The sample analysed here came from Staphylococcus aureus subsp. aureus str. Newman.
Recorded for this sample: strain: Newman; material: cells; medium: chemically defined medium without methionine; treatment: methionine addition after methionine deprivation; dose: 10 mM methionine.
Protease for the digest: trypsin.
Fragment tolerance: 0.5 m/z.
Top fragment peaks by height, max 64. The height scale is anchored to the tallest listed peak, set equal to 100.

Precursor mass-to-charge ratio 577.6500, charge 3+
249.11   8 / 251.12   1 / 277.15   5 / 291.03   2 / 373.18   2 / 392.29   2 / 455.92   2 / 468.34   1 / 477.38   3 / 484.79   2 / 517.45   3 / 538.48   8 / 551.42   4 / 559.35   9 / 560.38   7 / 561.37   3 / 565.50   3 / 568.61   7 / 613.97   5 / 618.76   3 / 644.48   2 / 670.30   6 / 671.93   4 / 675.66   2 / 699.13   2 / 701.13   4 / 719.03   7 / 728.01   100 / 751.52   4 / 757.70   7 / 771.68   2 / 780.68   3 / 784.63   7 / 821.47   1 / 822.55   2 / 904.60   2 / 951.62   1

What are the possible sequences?
YIDIFKEASIQYLK [confident, 99%]

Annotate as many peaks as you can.
y4	551.42
y6	751.52
y7	822.55
y8	951.62
y10^2	613.97
y12^2	728.01
b2	277.15
b3	392.29
b6	780.68
a2	249.11
a4	477.38

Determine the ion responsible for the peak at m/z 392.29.
The annotation at m/z 392.29 is b3, which stands for the first 3 residues (YID), charge 1+.

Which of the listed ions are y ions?
y4, y6, y7, y8, y10 and y12.